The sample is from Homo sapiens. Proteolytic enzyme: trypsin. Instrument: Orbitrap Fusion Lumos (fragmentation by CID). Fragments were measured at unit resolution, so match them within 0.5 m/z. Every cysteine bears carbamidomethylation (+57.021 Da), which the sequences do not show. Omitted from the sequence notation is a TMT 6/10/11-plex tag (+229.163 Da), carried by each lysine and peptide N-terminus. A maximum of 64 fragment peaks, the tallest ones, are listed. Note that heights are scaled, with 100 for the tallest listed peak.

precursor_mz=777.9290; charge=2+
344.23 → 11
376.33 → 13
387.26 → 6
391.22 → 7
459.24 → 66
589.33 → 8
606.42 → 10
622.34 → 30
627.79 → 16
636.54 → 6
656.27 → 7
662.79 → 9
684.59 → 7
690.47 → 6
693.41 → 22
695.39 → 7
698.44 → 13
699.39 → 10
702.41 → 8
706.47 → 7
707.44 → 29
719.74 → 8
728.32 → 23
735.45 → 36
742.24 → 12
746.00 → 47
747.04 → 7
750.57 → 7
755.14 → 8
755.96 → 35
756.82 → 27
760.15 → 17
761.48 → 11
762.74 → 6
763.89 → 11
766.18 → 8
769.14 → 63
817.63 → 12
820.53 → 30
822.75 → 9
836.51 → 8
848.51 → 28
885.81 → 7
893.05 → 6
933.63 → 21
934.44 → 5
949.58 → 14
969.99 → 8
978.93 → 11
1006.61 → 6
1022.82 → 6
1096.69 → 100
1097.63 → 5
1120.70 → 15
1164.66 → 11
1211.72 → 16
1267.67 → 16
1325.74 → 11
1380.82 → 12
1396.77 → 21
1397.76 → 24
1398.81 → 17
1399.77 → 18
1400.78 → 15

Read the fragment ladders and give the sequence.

The precursor at m/z 777.9290, charge 2+, has a neutral mass of 1553.843 Da.

y series read C-terminus first; origin at water plus a proton (19.018):
y? 606.42: +587.40 = a gap of unknown composition
y? 707.44: +101.02 = T
y? 820.53: +113.09 = L/I
y? 933.63: +113.10 = L/I
y? 1096.69: +163.06 = Y
y? 1211.72: +115.03 = D
What is left from the last y ion to MH+: 343.13 = N with the terminal +229.16

With a proton (1.007) as the starting point, the b ladder from the N-terminus reads:
b1 344.23: +343.22 = N with the terminal +229.16
b2 459.24: +115.01 = D
b3 622.34: +163.10 = Y
b4 735.45: +113.11 = L/I
b5 848.51: +113.06 = L/I
b6 949.58: +101.07 = T
b7 1006.61: +57.03 = G
b? 1120.70: +114.09 = a gap consistent with N, or G + G
b? 1267.67: +146.97 = F
b? 1380.82: +113.15 = L/I
What is left from the last b ion to MH+ less water: 156.02 = R

Partial sequence: NDYLLTG(114.09 Da)FLR. Mass does not tell L from I, so L stands for either.

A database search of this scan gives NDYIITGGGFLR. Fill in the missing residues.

GG weighs 114.043, for the gap of 114.09.
The whole peptide comes to 1553.840 Da, against 1553.843 measured.

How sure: very high, 99%
Matched peaks:
b1: 344.23
b2: 459.24
y6-NH3: 589.33
y6: 606.42
b3: 622.34
y7-NH3: 690.47
y7: 707.44
b4: 735.45
prec-H2O^2: 769.14
y8: 820.53
b5: 848.51
y9: 933.63
y9 13C: 934.44
b6: 949.58
b7: 1006.61
y10: 1096.69
y10 13C: 1097.63
b9: 1120.70
y11: 1211.72
b10: 1267.67
b11: 1380.82